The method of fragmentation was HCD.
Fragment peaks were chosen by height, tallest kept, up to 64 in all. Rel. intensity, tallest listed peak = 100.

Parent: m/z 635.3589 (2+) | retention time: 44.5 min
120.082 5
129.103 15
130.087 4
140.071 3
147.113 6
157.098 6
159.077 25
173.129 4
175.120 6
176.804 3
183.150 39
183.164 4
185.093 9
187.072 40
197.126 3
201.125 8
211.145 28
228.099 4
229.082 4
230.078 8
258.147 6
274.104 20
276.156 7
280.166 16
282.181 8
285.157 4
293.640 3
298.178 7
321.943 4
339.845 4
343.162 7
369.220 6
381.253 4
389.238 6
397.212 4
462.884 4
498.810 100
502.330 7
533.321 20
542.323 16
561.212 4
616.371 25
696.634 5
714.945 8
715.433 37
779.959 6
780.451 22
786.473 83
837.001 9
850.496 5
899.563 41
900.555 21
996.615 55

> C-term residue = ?
The residue is lysine (K).

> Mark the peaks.
147.11: y1 +K
276.16: y2 +E
389.24: y3 +L
502.33: y4 +L
616.37: y5 +N
715.43: y6 +V
786.47: y7 +A
899.56: y8 +L
996.62: y9 +P
498.81: y9(2+)
542.32: y10(2+) +S
187.07: b2 +N[Deamidated]A
274.10: b3 +S
129.10: y1-H2O
130.09: y1-NH3
258.15: y2-H2O
533.32: y10-H2O(2+)
159.08: a2
157.10: SP-CO internal
183.15: PL-CO internal
185.09: SP internal
211.15: PL internal
280.17: SPL-H2O internal
282.18: PLA internal
285.16: AVN internal
298.18: SPL internal
381.25: PLAV internal

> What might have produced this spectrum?
1) N[Deamidated]ASPLAVNLLEK	0.99

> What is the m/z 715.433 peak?
The m/z 715.433 peak is y6, meaning the last 6 residues (VNLLEK), charge 1+.

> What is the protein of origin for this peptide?
Mitogen-activated protein kinase 12 (MAPK12, P53778), residues 279 to 290.

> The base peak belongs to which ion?
The peak at m/z 498.810 is assigned to y9(2+), which represents the last 9 residues (PLAVNLLEK), charge 2+.

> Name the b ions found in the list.
b2 and b3.